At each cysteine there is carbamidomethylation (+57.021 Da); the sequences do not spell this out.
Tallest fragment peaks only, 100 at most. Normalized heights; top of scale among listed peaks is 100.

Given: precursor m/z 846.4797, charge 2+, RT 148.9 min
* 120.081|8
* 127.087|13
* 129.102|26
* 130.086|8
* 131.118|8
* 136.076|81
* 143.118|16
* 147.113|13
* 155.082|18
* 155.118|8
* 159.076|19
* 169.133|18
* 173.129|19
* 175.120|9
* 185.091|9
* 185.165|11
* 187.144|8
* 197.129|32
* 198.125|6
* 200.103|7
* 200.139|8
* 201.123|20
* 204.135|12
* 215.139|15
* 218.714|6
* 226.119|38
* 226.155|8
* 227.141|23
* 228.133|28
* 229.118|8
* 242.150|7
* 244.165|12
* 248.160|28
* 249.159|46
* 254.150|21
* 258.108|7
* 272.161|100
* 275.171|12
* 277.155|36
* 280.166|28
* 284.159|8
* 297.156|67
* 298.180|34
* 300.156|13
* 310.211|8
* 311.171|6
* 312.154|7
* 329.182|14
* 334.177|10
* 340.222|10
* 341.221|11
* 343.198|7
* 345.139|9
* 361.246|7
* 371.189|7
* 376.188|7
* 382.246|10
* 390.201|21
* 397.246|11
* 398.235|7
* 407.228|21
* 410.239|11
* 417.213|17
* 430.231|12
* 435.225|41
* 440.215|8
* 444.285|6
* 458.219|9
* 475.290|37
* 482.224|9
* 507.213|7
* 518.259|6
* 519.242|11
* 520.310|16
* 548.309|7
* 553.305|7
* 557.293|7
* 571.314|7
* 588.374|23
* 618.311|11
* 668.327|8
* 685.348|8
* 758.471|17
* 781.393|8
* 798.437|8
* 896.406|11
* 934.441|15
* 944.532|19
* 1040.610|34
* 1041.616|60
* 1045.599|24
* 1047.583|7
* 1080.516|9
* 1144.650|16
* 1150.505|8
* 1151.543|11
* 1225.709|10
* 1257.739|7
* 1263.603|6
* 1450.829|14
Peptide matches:
- TGIYIVTGEGILNITK: firm
Elemental formula: C77H130N18O24 | Calculated monoisotopic mass: 1690.9505 Da | Error: -3.4 ppm | Share of listed intensity explained: 38% | Backbone bonds with an ion: 12 of 15 | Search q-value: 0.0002 | Protein: Methionyl-tRNA formyltransferase (fmt, B4F1L6) | Taxon: Proteus mirabilis | Neutral mass: 1690.945 Da
Marked peaks: b(3) (272.161), imm Y (136.076), b(4) (435.225), y(4) (475.290), y(2) (248.160), y(1)-H2O (129.102), y(10) (1045.599), y(5) (588.374), b(3)-H2O (254.150), a(4) (407.228), b(2) (159.076), y(9) (944.532), y(7) (758.471), b(4)-H2O (417.213), a(5) (520.310), y(11) (1144.650), internal-NIT (329.182), internal-EGI (300.156), y(1) (147.113), a(3) (244.165), internal-ILN (341.221), internal-GIY (334.177), internal-TGEG (345.139), y(1)-NH3 (130.086), b(5) (548.309), y(12) (1257.739), y(3) (361.246), internal-NIT-H2O (311.171)

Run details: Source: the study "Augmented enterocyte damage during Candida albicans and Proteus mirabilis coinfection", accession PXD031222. The study's record names Candida albicans and Proteus mirabilis HI4320. The sample: strain: HI4320; medium: KBM cell culture medium; treatment: none (unconditioned medium); time: 5 h. The protease here was trypsin. Instrument: Q Exactive HF.